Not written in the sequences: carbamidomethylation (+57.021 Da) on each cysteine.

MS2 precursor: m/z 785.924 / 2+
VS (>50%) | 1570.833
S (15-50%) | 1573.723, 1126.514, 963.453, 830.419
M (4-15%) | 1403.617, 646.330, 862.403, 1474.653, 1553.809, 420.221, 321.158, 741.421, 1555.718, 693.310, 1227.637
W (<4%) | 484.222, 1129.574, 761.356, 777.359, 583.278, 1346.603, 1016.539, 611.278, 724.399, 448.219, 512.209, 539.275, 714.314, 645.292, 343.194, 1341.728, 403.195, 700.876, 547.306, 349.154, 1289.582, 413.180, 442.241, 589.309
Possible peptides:
* TAGIVNGKPGEIVCR [likely, 75%]
* anything else [long shot, 25%]
Explained peaks:
547.306,y4
830.419,y7
1129.574,y10
1341.728,y12
343.194,b4
741.421,b8
539.275,b6-17
724.399,b8-17
1570.833,precursor

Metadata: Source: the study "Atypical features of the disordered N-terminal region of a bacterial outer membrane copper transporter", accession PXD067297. Taxonomy: Caulobacter vibrioides NA1000. Sample details: strain: NA1000; medium: PYE. For digestion, trypsin was used. The experiment used timsTOF Pro as its mass spectrometer.